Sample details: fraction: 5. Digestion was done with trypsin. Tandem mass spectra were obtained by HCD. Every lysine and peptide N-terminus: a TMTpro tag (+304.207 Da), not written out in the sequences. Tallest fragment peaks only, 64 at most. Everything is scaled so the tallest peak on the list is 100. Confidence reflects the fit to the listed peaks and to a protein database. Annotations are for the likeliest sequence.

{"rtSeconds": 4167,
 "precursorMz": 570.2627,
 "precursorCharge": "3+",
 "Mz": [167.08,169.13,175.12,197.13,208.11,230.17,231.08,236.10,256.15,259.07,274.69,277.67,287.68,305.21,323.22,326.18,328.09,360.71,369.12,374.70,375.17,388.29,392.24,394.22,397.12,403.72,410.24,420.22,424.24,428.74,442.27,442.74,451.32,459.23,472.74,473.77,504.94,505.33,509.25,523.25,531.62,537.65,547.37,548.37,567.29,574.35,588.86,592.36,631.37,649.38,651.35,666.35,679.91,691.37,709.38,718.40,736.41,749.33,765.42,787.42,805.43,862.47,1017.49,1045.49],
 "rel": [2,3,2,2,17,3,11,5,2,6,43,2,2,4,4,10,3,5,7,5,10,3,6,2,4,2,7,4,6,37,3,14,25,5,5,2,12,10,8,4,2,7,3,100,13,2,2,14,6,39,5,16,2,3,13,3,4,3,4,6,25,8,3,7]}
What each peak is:
175.12 y1
420.22 y4
567.29 y5
666.35 y6
765.42 y7
862.47 y8
442.27 b1
374.70 y7-NH3^2
256.15 b2-H3PO4^2
749.33 b4-H3PO4
375.17 b4-H3PO4^2
305.21 tag ion
Peptide call: HS[Phospho]AS[Phospho]PVVFSSAR (strong)
Modified residues: phosphorylation on S2 and phosphorylation on S4
Molecular formula: C62[13C]7H112N18[15N]2O26P2
Monoisotopic mass: 1707.7707 Da
Precursor mass error: -2.6 ppm
Matched intensity: 12%